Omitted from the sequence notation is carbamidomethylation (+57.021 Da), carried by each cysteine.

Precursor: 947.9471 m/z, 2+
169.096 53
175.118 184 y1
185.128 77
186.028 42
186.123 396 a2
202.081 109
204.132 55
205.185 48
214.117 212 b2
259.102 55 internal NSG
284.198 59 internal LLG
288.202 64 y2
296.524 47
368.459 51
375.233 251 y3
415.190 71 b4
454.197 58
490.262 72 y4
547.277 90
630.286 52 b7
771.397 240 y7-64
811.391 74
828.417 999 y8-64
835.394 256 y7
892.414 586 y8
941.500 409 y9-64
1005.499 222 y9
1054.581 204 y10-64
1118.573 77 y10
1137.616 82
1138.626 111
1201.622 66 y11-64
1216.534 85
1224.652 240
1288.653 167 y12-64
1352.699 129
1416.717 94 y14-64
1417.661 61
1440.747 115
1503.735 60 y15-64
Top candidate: NVNSGASM[Oxidation]LLGPTM[Oxidation]DSLR [very high, 99%]
Modified residues: oxidation on M8 and oxidation on M14 | Elemental formula: C76H131N23O29S2 | Precursor error: -6.8 ppm | Protein: Cystathionine gamma-synthase (Fjoh_2131, A5FI08) | Position in protein: 230-247 | Organism: Flavobacterium johnsoniae | Neutral mass: 1893.880 Da

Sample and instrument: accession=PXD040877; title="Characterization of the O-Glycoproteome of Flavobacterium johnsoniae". The sample was taken from Flavobacterium johnsoniae UW101. Sample conditions: strain: UW101; material: soluble fraction; extract: SDS-PAGE gel bands, trypsin digest. Digestion of the proteins employed trypsin. Instrument used: Orbitrap Fusion Lumos.